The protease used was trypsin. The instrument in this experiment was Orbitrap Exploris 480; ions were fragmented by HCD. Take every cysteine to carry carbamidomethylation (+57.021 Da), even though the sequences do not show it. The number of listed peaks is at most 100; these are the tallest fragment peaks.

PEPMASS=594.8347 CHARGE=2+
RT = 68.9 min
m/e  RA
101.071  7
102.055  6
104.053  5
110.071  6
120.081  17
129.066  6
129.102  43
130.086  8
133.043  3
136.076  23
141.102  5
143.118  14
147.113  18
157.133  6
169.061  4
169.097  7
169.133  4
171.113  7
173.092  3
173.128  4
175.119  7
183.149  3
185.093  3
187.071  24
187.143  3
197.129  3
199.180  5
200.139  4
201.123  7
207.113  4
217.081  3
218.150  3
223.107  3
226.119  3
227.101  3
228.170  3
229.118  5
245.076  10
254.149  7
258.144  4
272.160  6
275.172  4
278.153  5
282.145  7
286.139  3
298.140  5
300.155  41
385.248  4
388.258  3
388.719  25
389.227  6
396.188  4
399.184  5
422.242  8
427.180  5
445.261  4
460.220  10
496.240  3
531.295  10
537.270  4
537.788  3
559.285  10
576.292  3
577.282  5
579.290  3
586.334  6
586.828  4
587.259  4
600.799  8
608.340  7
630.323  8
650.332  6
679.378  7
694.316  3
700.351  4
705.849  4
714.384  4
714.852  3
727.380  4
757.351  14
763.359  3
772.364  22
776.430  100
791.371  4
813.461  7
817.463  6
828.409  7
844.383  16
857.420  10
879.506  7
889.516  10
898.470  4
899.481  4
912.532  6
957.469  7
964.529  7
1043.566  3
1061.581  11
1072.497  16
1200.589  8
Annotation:
mz,ion
147.113,y_1
218.150,y_2
388.258,y_4
608.340,y_6
679.378,y_7
776.430,y_8
388.719,y_8^2
889.516,y_9
445.261,y_9^2
187.071,b_2
300.155,b_3
129.102,y_1-H2O
130.086,y_1-NH3
200.139,y_2-H2O
201.123,y_2-NH3
169.061,b_2-H2O
282.145,b_3-H2O
102.055,a_1
272.160,a_3
226.119,PAG internal
460.220,PAGYA internal
559.285,PAGYAV internal
136.076,imm Y
Ranking: {"EGLLPAGYAVAK": 0.99}
Formula: C55H89N13O16 | Calculated monoisotopic mass: 1187.6550 Da | Explained intensity: 45% | Bonds covered: 8 of 11 | Order not fixed by the main ion series: E1-G2, G7-Y8, A9-V10
Likely co-fragmented peptide: AGIDEVKDLSYGDFQK/3 at m/z 595.63, with b_2 129.066, y_2 275.172, y_3 422.242, y_4 537.270, y_6 757.351, b_8 828.409, y_7 844.383, y_8 957.469, y_9 1072.497, y_10 1200.589